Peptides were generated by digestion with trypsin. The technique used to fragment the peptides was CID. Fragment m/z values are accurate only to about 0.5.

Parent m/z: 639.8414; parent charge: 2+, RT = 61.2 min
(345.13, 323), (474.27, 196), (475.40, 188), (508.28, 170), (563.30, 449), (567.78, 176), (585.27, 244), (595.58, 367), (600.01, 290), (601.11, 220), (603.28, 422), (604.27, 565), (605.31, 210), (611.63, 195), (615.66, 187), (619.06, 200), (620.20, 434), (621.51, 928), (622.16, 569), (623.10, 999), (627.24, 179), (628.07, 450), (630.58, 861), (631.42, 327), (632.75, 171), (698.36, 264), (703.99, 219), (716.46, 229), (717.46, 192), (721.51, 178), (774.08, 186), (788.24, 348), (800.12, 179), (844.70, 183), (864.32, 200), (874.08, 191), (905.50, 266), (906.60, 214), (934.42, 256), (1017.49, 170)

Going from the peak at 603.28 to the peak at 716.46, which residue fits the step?
The gap is 113.18, which matches leucine or isoleucine (L/I), residue mass 113.08.

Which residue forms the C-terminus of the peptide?
Lysine, K.

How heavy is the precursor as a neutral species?
M = (m/z − 1.00728) × 2 = 1277.668 Da.

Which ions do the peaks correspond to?
345.13 y3 +TPK | 563.30 y5 +FA | 905.50 y8 +TQI | 603.28 b5 | 716.46 b6 +I | 934.42 b8 +FA | 585.27 b5-18 | 698.36 b6-18 | 1017.49 b9-18 | 630.58 prec-18^2+

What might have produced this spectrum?
EMITQIFATPK, probability 99%